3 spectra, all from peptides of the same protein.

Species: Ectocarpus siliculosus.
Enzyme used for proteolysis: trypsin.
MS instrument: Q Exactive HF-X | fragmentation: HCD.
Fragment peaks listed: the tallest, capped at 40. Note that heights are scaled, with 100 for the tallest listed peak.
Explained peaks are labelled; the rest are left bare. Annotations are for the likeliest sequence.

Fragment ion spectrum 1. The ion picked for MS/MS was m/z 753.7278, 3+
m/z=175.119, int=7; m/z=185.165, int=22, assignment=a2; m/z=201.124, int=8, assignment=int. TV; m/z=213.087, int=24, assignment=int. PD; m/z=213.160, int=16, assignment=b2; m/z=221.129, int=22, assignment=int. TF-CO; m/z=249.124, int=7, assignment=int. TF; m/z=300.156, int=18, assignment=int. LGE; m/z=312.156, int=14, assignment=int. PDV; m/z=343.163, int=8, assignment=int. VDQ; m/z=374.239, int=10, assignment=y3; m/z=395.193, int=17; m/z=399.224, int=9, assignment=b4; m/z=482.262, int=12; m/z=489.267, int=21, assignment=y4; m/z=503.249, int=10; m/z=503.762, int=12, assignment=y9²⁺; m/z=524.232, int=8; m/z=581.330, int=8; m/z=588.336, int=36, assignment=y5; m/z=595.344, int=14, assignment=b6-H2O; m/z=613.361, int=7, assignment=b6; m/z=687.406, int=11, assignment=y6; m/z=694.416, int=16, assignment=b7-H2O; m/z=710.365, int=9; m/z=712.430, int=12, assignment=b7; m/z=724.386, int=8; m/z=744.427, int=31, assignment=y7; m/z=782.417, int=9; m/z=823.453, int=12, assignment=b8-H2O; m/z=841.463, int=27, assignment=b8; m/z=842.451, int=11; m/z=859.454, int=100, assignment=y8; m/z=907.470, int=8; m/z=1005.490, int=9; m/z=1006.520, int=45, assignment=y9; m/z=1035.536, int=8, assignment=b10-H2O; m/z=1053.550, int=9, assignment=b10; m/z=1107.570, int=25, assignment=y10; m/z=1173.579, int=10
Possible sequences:
1. VLGELTVEPDVTFN(+0.98)GVVDQVK (99%)

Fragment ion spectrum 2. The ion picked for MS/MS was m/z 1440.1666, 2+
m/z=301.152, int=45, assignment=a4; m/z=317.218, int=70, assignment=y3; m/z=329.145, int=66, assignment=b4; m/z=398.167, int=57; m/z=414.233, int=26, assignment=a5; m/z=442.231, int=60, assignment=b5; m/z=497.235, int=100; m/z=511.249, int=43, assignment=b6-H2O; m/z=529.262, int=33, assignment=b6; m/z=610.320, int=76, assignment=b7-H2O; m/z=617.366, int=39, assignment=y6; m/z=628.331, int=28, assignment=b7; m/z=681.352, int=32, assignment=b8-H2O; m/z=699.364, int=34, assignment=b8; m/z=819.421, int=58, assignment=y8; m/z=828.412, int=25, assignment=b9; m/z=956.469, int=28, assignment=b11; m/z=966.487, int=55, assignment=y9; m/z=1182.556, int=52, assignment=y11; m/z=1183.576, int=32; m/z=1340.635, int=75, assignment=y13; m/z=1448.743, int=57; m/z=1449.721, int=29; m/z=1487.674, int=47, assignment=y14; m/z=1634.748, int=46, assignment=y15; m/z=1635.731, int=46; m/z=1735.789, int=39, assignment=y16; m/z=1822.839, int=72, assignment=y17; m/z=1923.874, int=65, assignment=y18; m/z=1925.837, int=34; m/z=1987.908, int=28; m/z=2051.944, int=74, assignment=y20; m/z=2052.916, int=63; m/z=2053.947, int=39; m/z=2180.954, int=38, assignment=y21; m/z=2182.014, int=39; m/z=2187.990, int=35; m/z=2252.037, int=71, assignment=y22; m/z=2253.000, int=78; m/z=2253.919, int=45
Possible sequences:
1. N(+0.98)GGVLSVAEGATSTFM(+15.99)GTSEFSDNSVAVK (98%)

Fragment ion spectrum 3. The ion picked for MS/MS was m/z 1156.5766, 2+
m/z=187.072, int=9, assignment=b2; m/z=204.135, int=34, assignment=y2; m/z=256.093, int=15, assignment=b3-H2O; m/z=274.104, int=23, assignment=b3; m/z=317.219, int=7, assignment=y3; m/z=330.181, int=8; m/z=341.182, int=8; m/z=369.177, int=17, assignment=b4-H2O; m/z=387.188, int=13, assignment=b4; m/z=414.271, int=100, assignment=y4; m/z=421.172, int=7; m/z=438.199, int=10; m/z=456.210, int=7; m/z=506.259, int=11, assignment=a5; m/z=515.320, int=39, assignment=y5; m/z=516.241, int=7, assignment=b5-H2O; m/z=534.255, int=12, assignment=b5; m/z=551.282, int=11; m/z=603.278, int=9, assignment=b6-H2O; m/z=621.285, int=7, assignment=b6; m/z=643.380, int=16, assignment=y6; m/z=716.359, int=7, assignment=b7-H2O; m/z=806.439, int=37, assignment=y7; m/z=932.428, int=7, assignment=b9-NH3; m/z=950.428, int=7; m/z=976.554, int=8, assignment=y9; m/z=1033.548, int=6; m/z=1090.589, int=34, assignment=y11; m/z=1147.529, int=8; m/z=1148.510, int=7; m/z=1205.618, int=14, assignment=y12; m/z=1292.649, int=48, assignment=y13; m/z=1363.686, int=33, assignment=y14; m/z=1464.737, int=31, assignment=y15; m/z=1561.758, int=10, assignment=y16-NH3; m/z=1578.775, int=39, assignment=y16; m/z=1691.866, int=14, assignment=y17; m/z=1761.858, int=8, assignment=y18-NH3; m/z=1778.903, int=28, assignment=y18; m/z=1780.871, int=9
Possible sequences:
1. GESLFSLNTASDGGGIYQTPIGK (99%)

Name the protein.
Asn/thr-rich large protein family protein (Esi_0024_0055, D8LJ44).

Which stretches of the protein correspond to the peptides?
VLGELTVEPDVTFNGVVDQVK (80-100), NGGVLSVAEGATSTFMGTSEFSDNSVAVK (101-129), GESLFSLNTASDGGGIYQTPIGK (232-254).

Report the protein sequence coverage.
73 out of 381 residues (19%).